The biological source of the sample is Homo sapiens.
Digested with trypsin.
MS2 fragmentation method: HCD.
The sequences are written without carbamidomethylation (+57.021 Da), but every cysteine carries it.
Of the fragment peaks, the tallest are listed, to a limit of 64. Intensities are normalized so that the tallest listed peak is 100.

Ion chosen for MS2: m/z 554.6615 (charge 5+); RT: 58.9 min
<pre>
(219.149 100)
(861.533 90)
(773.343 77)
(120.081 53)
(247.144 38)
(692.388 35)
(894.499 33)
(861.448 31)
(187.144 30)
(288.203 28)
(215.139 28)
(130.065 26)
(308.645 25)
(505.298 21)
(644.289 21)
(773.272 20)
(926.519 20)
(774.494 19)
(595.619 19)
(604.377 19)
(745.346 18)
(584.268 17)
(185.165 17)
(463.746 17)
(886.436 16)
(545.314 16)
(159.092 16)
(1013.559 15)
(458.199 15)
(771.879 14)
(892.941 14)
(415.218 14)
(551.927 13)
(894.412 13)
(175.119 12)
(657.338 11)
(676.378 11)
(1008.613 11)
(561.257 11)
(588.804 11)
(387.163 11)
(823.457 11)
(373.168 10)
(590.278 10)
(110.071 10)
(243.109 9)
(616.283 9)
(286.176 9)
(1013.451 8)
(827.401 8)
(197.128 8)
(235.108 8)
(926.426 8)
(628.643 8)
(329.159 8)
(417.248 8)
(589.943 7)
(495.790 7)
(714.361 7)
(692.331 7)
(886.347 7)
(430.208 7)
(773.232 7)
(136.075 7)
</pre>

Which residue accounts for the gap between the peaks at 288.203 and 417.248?
Difference 129.045, in line with glutamate (E) (residue mass 129.043).

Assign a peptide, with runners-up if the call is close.
  DGREWEIVNQDNHYSPHFQEIR, probability 99%

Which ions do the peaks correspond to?
110.071 (imm H), 120.081 (imm F), 136.075 (imm Y), 159.092 (imm W), 175.119 (y1), 288.203 (y2), 329.159 (b3), 387.163 (b6^2), 415.218 (y6^2), 417.248 (y3), 430.208 (a4), 458.199 (b4), 463.746 (y7^2), 545.314 (y4), 588.804 (y9^2), 595.619 (y14^3), 616.283 (a5), 628.643 (y15^3), 644.289 (b5), 657.338 (y10^2), 692.388 (y5), 714.361 (y11^2)

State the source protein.
Dopamine beta-hydroxylase (DBH, P09172), residues 427 to 448.

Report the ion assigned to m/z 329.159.
m/z 329.159 is labelled b3, which refers to the first 3 residues (DGR), charge 1+.

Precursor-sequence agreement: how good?
Theory gives m/z 554.6611; the error is then +0.7 ppm.